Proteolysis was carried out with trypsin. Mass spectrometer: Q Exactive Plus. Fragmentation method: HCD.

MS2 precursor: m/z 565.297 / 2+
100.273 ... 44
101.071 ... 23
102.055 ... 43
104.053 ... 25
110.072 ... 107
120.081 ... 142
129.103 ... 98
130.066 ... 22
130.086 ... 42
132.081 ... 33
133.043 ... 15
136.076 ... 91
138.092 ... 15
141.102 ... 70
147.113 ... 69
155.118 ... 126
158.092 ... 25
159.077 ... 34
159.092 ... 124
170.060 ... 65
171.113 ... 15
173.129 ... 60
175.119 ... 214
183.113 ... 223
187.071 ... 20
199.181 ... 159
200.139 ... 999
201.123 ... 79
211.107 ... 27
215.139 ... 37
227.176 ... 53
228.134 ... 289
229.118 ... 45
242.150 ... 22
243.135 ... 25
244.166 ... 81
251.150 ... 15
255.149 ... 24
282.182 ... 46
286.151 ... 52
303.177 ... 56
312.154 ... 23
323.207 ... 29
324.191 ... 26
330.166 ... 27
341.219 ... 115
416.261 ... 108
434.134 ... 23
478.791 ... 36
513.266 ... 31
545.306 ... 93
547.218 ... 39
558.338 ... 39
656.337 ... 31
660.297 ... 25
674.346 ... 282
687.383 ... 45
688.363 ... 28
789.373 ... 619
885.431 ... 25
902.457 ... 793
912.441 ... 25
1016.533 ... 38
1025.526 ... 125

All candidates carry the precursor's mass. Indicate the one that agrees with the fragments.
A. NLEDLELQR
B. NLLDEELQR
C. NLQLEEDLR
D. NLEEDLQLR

Candidate B, NLLDEELQR.

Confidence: almost certain
Peak labels: 200.139 (a2); 902.457 (y7); 789.373 (y6); 228.134 (b2); 674.346 (y5); 175.119 (y1); 199.181 (int LL-CO); 341.219 (b3); 416.261 (y3); 545.306 (y4); 201.123 (int LD-CO); 303.177 (y2); 227.176 (int LL); 286.151 (y2-NH3); 229.118 (int LD); 102.055 (imm(E)); 215.139 (int EL-CO); 656.337 (y5-H2O); 323.207 (b3-H2O); 211.107 (b2-NH3); 324.191 (b3-NH3); 243.135 (int EL); 885.431 (y7-NH3); 158.092 (y1-NH3); 101.071 (imm(Q)); 242.150 (int LQ)